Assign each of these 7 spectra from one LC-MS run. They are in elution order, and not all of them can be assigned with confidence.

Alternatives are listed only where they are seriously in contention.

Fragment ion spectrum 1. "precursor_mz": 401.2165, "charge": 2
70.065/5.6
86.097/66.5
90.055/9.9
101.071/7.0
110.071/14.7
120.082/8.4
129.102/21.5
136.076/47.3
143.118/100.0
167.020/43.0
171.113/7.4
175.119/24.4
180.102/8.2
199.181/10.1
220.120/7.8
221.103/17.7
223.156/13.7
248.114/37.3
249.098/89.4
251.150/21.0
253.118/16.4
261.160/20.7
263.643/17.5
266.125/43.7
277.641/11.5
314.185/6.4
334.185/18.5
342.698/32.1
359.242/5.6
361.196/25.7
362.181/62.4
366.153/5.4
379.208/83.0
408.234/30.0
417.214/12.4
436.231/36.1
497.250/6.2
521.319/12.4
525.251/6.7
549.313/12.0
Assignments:
86.097: immonium L/I
90.055: y1
101.071: immonium Q
110.071: immonium H
136.076: immonium Y
143.118: a2
171.113: b2
253.118: y2
379.208: int(LQH)
408.234: a4
436.231: b4
521.319: a5
549.313: b5
ID: GLQHLYA
Posterior probability: 35%

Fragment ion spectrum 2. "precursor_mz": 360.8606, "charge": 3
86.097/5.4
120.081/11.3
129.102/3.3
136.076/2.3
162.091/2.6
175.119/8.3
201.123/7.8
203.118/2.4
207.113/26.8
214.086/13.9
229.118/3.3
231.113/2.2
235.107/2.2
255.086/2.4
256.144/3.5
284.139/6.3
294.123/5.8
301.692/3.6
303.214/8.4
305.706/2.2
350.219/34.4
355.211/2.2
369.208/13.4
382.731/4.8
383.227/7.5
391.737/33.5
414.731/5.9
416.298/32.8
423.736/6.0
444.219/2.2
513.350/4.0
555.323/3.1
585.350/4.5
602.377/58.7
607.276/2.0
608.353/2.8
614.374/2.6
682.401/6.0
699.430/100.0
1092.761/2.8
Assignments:
86.097: immonium L/I
120.081: immonium F
175.119: y1
207.113: a2
235.107: b2
256.144: int(PW-CO)
284.139: int(PW)
301.692: y4(2+)
303.214: y2
350.219: y5(2+)
391.737: y6-CH4SO(2+)
416.298: y3
423.736: y6(2+)
585.350: y4-NH3
602.377: y4
682.401: y5-NH3
699.430: y5
ID: SFM(ox)PWIKR
Posterior probability: 99%
Formula: C51H77N13O11S
Calculated mass: 1079.5586 Da
Error: +1.2 ppm

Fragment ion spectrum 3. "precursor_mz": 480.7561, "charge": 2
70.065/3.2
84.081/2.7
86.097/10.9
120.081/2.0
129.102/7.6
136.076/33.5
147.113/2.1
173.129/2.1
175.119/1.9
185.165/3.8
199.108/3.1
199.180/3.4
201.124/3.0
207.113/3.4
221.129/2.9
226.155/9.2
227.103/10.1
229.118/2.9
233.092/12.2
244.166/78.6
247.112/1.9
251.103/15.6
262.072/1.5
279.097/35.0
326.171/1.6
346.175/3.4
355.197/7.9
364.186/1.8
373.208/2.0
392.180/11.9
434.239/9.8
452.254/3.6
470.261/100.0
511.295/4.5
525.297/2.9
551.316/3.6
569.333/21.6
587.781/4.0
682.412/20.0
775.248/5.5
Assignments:
70.065: immonium P
84.081: immonium K-NH3
86.097: immonium L/I
129.102: y1-H2O
136.076: immonium Y
147.113: y1
199.108: int(PE-CO)
201.124: int(DL-CO)
226.155: y2-H2O
227.103: int(PE)
229.118: int(DL)
244.166: y2
251.103: a2
279.097: b2
326.171: int(VPE)
355.197: y3-H2O
364.186: a3
373.208: y3
392.180: b3
452.254: y4-H2O
470.261: y4
551.316: y5-H2O
569.333: y5
682.412: y6
ID: YDLVPEPK
Posterior probability: 99%
Formula: C45H69N9O14
Calculated mass: 959.4964 Da
Error: +1.3 ppm

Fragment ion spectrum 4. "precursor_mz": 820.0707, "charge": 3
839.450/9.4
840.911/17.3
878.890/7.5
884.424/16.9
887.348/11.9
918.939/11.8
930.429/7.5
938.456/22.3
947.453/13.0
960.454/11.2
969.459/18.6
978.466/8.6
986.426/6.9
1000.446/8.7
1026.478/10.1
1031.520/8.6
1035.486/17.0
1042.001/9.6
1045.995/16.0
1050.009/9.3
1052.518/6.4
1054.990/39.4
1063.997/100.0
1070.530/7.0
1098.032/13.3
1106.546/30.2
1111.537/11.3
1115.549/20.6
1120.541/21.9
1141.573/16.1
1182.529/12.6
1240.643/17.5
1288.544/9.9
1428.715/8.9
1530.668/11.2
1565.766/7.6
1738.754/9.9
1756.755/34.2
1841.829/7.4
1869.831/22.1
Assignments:
839.450: b7
840.911: b16(2+)
884.424: b17(2+)
918.939: b18-H2O(2+)
969.459: b19-H2O(2+)
978.466: b19(2+)
1026.478: b20-H2O(2+)
1035.486: b20(2+)
1052.518: b10-H2O
1054.990: b21-H2O(2+)
1063.997: b21(2+)
1070.530: b10
1111.537: b22-H2O(2+)
1120.541: b22(2+)
1141.573: b11
1240.643: b12
1428.715: b14
1565.766: b15
ID: KIEPELEGSSAVTSHDSSTNGLIS
Posterior probability: 99%
Formula: C102H168N28O42
Calculated mass: 2457.1871 Da
Error: +1.3 ppm

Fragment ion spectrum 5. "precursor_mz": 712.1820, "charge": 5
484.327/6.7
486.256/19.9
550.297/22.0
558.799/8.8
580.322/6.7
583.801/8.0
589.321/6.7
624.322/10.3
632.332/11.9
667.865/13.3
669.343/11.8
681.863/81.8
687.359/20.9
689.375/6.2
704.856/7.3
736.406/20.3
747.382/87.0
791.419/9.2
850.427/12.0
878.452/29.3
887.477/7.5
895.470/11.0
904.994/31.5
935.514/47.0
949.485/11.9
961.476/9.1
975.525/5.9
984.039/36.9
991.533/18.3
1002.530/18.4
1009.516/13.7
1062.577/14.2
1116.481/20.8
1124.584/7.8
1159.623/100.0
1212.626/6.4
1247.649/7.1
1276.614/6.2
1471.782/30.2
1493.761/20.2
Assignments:
580.322: y11(2+)
583.801: b11(2+)
589.321: y5
632.332: b12(2+)
669.343: b6
681.863: b13(2+)
736.406: y14(2+)
747.382: b14(2+)
791.419: y7
878.452: y8
935.514: y18(2+)
975.525: y19-NH3(2+)
984.039: y19(2+)
991.533: y9
1062.577: y10
1159.623: y11
1471.782: y14
1493.761: b14
ID: FVHGDLKPGQSPVMPPPSLTPSKPALSTTALEEK
Posterior probability: 90%
Formula: C160H258N40O49S
Calculated mass: 3555.8647 Da
Error: +2.5 ppm

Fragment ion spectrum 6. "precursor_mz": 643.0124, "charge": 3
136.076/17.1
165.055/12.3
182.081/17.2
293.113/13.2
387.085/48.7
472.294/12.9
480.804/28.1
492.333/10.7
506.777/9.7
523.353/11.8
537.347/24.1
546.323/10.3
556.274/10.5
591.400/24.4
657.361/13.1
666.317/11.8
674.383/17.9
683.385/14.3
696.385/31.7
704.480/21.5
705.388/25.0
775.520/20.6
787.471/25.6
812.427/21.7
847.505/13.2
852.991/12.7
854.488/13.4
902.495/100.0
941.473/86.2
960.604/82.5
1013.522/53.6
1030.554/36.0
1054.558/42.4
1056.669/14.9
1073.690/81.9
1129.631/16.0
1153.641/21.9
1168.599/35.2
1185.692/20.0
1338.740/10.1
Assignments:
136.076: immonium Y
182.081: y1
293.113: y2-H2O
472.294: b9-NH3(2+)
480.804: b9(2+)
492.333: b4
537.347: b10(2+)
591.400: b5
704.480: b6
775.520: b7
960.604: b9
1056.669: b10-NH3
1073.690: b10
ID: IHKLVIANALIEDEGEY
Posterior probability: 90%
Formula: C87H139N21O28
Calculated mass: 1926.0098 Da
Error: +2.9 ppm

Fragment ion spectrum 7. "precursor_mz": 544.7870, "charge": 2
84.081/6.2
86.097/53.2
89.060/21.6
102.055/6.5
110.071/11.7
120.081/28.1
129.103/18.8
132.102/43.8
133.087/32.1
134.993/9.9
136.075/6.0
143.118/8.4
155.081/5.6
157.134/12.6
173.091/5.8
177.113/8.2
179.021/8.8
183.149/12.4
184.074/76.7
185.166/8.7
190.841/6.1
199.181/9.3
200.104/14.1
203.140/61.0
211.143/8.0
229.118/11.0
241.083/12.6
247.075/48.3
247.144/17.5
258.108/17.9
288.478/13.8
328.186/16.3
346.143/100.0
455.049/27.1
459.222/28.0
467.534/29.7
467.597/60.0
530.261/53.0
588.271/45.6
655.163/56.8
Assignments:
86.097: immonium L/I
102.055: immonium E
132.102: y1
203.140: y2
247.075: b2
328.186: int(DVL)
346.143: b3
530.261: b5
ID: MDVLAQEVAL
Posterior probability: 99%
Formula: C47H81N11O16S
Calculated mass: 1087.5583 Da
Error: +1.0 ppm

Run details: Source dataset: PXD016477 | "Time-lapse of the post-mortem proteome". Sample origin: Mus musculus. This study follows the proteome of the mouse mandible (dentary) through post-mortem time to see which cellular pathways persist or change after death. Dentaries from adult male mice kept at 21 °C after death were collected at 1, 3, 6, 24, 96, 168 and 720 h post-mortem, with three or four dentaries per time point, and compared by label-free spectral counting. Sample details: strain: CBB6F1; material: mandible (dentary); genotype: wild type; treatment: post-mortem at 21 °C; time: 24 h post-mortem. Enzyme used for proteolysis: trypsin. Spectra were acquired on Q Exactive.